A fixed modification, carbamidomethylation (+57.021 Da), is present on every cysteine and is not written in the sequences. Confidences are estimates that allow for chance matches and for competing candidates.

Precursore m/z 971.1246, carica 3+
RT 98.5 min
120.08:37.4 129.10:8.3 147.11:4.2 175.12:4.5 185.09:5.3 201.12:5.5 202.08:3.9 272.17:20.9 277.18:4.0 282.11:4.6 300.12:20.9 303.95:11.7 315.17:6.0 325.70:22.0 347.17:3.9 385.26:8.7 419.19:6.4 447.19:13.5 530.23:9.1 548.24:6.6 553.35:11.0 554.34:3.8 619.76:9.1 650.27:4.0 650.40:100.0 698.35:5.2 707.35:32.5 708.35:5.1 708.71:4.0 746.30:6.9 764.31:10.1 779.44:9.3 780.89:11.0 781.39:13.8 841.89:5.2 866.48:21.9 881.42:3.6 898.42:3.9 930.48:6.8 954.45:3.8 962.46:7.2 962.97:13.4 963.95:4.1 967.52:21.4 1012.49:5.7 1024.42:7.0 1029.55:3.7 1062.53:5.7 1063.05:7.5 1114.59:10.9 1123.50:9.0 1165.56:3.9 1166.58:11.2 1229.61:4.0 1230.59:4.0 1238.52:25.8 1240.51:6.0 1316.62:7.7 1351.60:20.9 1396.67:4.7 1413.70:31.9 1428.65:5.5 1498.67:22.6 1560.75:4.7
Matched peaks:
175.12	y1
272.17	y2
385.26	y3
553.35	y5
277.18	y5^2
650.40	y6
325.70	y6^2
779.44	y7
866.48	y8
967.52	y9
1114.59	y10
1229.61	y11
1413.70	y13
707.35	y13^2
780.89	y14^2
1024.42	b9
1123.50	b10
1238.52	b11
619.76	b11^2
1351.60	b12
1498.67	b13
841.89	b15^2
1396.67	y13-NH3
698.35	y13-H2O^2
185.09	internal PS
282.11	internal PSD-H2O
300.12	internal PSD
447.19	internal FPSD
548.24	internal PSDFT
120.08	F immonium
781.39	y14^2 isotope
Top hit: KTSFDQDSDVDIFPSDFTSEPPALPR
Estimated confidence: firm, 99%
PTMs: none
Formula: C129H191N31O46
Precursor error: -1.4 ppm
Matched intensity: 72%
Bonds covered: 15 of 25
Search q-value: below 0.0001
Protein match: DNA topoisomerase 2-beta (Top2b, Q64511)
Location: 1561-1586

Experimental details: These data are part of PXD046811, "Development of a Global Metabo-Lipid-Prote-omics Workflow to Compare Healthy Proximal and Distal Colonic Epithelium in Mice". Source organism: Mus musculus. Sample conditions: genotype: wild type; health: healthy. Proteolysis: trypsin. Peptides were fragmented with HCD and the spectra were recorded on Q Exactive HF-X.